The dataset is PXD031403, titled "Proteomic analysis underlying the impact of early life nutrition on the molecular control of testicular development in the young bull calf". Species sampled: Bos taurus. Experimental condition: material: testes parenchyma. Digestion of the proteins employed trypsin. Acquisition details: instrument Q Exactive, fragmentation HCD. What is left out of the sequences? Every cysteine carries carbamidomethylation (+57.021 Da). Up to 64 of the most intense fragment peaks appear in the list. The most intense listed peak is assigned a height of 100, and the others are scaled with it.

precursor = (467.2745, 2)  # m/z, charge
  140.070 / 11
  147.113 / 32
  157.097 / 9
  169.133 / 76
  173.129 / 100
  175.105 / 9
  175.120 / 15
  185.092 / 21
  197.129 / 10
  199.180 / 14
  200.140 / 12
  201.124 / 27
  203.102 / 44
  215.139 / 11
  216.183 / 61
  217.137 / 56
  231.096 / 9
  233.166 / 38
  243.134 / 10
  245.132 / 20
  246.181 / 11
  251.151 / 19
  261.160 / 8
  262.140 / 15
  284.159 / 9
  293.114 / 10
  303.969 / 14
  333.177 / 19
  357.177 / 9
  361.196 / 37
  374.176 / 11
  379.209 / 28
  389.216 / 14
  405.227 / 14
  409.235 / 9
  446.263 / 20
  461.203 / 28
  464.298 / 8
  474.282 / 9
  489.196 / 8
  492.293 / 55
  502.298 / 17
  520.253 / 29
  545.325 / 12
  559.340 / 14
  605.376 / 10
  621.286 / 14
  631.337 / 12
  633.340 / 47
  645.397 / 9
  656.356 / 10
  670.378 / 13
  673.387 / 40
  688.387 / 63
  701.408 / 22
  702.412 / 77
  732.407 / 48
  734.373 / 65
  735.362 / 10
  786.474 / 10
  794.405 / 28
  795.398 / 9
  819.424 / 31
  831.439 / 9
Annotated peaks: [(147.113, "y1"), (200.140, "y2-H2O"), (201.124, "y2-NH3"), (233.166, "a2"), (261.160, "b2"), (389.216, "b3"), (545.325, "y5"), (656.356, "y6-NH3"), (673.387, "y6"), (786.474, "y7")]
Peptide: FLQDLVAK, probability 90%
Calculated mass: 932.5331 Da
Explained intensity: 13%
Bonds covered: 4 of 7
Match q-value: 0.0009
Source protein: Uncharacterized protein (A0AAA9RU60)
Residues: 270-277
Neutral mass: 932.534 Da
Order taken from the database: D4-A7
Looks chimeric with: LMEILADK (2+), giving b2 245.132, y2 262.140, y3 333.177, b3 374.176, y4 446.263, y5 559.340, y6 688.387, y7 819.424